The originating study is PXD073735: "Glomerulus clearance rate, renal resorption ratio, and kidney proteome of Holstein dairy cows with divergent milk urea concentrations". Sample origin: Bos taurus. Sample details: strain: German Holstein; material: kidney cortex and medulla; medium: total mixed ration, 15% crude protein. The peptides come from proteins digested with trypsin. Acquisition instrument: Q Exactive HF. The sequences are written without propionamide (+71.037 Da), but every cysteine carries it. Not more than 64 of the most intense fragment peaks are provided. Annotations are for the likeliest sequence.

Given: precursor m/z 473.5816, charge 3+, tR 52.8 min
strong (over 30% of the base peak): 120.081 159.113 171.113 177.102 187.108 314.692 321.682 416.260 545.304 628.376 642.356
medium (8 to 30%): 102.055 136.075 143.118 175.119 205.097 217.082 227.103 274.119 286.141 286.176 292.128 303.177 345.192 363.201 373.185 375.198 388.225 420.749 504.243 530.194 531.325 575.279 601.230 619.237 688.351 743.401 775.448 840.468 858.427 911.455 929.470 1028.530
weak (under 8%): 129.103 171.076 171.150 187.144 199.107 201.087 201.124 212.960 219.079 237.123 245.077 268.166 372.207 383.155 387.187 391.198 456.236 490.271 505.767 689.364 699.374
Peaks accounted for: 175.119 [y1 +R], 303.177 [y2 +Q], 416.260 [y3 +L], 545.304 [y4 +E], 642.356 [y5 +P], 321.682 [y5 2+], 743.401 [y6 +T], 372.207 [y6 2+], 858.427 [y7 +D], 929.470 [y8 +A], 1028.530 [y9 +V], 205.097 [b2 +GF], 292.128 [b3 +S], 391.198 [b4 +V], 490.271 [b5 +V], 363.201 [y6-H2O 2+], 911.455 [y8-H2O], 456.236 [y8-H2O 2+], 505.767 [y9-H2O 2+], 274.119 [b3-H2O], 373.185 [b4-H2O], 177.102 [a2], 143.118 [int(VA-CO)], 159.113 [int(SV-CO)], 171.113 [int(VA)], 187.108 [int(SV)], 199.107 [int(TP)], 217.082 [int(DT)], 227.103 [int(PE)], 268.166 [int(SVV-H2O)], 286.141 [int(VAD)], 286.176 [int(SVV)], 387.187 [int(VADT)], 102.055 [imm. E], 120.081 [imm. F]
Top candidate: GFSVVADTPELQR
Confidence: 99%
PTMs: none
Error: +2.0 ppm
Cleavages seen: 11 of 12
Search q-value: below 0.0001
Neutral mass: 1417.723 Da
Residues whose order the peaks leave open: G1-F2
Probably mixed in: EAEAM(+15.99)ALLAEAER [z=3] - 201.087 [b2], 375.198 [y3], 504.243 [y4], 575.279 [y5], 619.237 [b6]